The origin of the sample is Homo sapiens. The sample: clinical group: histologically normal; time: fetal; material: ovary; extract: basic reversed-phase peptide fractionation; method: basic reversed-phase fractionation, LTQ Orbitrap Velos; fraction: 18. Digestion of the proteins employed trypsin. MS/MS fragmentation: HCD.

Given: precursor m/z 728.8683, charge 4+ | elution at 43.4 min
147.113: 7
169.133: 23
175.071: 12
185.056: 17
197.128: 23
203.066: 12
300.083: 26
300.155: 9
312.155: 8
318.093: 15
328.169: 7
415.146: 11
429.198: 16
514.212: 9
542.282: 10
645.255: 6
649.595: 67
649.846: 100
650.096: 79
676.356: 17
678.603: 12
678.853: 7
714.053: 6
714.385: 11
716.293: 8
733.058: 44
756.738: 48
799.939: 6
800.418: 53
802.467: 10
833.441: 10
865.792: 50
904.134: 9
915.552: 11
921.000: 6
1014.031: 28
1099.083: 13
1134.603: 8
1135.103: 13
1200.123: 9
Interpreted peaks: 799.939 is y13++, 921.000 is y15++, 1014.031 is y17++, 676.356 is y17+++, 714.053 is y18+++, 1099.083 is y19++, 733.058 is y19+++, 1134.603 is y20++, 756.738 is y20+++, 1200.123 is y21++, 800.418 is y21+++, 833.441 is y22+++, 865.792 is y23+++, 649.595 is y23++++, 904.134 is y24+++, 203.066 is b2, 318.093 is b3, 415.146 is b4, 514.212 is b5, 645.255 is b6, 716.293 is b7, 185.056 is b2-H2O, 300.083 is b3-H2O, 175.071 is a2, 169.133 is int PV-CO, 197.128 is int PV, 300.155 is int IGE, 312.155 is int DPV, 328.169 is int PVM, 429.198 is int IGEE, 649.846 is y23++++ iso1, 650.096 is y23++++ iso2, 714.385 is y18+++ iso1, 1135.103 is y20++ iso1
Peptide matches:
- DSDPVMAGIGEEIAHFQKELEELKAR	0.90
Calculated monoisotopic mass: 2911.4386 Da
Error: +1.9 ppm
Backbone bonds with an ion: 10 of 25
Organism: Homo sapiens
Stretches of unproven order: D1-S2, G10-E11, E12-I13, A14-R26